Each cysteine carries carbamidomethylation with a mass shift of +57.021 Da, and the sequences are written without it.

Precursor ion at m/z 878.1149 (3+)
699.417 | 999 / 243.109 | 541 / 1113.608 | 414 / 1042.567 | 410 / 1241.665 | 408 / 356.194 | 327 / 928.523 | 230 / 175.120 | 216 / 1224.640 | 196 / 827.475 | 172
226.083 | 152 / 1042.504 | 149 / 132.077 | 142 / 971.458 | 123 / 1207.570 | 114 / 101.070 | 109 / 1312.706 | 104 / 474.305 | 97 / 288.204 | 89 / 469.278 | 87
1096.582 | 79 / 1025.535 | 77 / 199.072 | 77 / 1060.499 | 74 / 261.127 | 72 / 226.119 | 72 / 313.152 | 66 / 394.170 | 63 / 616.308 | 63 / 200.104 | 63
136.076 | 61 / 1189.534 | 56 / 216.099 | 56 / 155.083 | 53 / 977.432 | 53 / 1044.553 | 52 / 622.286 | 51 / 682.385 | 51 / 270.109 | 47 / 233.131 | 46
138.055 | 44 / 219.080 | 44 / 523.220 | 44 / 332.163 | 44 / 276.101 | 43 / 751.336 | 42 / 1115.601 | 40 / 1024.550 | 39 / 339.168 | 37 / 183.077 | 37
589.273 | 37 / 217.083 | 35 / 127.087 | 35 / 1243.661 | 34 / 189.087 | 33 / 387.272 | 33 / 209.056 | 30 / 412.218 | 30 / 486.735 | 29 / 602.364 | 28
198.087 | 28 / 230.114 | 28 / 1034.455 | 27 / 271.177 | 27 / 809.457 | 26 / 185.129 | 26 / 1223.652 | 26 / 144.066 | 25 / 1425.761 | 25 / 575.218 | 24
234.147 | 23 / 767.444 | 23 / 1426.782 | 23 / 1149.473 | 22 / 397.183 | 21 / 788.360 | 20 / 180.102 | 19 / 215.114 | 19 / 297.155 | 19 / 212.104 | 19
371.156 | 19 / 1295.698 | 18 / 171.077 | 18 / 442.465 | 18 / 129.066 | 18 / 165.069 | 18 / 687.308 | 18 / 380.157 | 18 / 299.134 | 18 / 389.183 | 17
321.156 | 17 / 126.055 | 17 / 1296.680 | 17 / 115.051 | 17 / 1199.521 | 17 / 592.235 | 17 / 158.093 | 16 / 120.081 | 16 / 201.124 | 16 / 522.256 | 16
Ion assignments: 175.120: y1; 288.204: y2; 387.272: y3; 474.305: y4; 602.364: y5; 699.417: y6; 827.475: y7; 928.523: y8; 1042.567: y9; 1113.608: y10; 1241.665: y11; 1312.706: y12; 243.109: b2; 356.194: b3; 469.278: b4; 616.308: b5; 158.093: y1-NH3; 271.177: y2-NH3; 682.385: y6-NH3; 1024.550: y9-H2O; 1025.535: y9-NH3; 1096.582: y10-NH3; 1223.652: y11-H2O; 1224.640: y11-NH3; 226.083: b2-NH3; 339.168: b3-NH3; 971.458: b9-H2O; 1042.504: b10-H2O; 1189.534: b11-H2O; 215.114: a2; 185.129: internal LA; 198.087: internal QS-H2O; 200.104: internal AQ; 212.104: internal TQ-H2O; 216.099: internal QS; 219.080: internal AM[Oxidation]; 226.119: internal QP; 230.114: internal TQ; 233.131: internal LM[Oxidation]-CO; 261.127: internal LM[Oxidation]; 276.101: internal M[Oxidation]Q; 313.152: internal PQS; 332.163: internal AM[Oxidation]L; 389.183: internal LM[Oxidation]Q; 412.218: internal PQSV; 101.070: Imm-Q
Rank 1: NQILM[Oxidation]QSGTAM[Oxidation]LAQANTQPQSVIR
Posterior probability: 0.99
Theoretical neutral mass: 2631.3109 Da
Intensity explained: 77%
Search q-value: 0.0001
Precursor neutral mass: 2631.323 Da

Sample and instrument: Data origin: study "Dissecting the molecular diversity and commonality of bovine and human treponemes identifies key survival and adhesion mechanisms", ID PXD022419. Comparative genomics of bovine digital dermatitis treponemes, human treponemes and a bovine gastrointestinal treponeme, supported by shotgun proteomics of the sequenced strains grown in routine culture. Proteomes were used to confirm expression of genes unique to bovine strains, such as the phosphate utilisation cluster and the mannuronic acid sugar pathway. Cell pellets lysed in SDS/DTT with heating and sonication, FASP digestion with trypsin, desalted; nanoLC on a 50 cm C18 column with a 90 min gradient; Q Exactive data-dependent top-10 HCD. Protein cleavage by trypsin. The peptides were measured on Q Exactive.